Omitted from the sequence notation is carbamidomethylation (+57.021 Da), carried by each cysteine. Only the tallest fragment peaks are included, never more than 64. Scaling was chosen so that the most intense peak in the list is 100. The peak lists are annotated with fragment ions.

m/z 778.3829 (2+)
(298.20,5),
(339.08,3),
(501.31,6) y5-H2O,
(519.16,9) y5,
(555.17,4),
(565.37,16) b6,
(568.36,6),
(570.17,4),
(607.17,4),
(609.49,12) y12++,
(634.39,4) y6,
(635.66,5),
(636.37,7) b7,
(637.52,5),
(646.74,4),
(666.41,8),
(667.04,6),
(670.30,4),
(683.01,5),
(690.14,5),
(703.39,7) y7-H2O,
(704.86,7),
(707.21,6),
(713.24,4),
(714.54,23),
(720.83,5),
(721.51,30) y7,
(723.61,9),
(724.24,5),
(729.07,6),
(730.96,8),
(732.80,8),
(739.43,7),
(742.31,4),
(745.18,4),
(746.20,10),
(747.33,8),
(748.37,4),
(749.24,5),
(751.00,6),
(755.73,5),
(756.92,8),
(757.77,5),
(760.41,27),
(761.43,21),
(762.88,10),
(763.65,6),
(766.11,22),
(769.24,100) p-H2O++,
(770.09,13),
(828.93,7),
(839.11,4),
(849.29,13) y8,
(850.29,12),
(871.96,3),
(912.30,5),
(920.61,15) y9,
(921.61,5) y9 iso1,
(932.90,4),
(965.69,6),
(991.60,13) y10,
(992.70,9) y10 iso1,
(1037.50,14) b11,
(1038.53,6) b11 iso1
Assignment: [Ammonia-loss]-QLGGPEAAKSDETAAK, probability 0.99
Molecular formula: C65H106N18O26; Calculated mass: 1554.7526 Da; Precursor mass error: -0.8 ppm; Share of listed intensity explained: 43%; Cleavages seen: 7 of 15; Protein's organism: Homo sapiens; Stretches of unproven order: Q1-G4, P5-E6, E12-K16

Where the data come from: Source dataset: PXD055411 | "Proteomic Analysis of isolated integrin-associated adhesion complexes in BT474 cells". Sample: Homo sapiens. Recorded for this sample: strain: BT474; material: isolated integrin-associated adhesion complexes. The mass spectrometer used for acquisition was LTQ FT. Expect fragment mass errors of up to 0.5 m/z.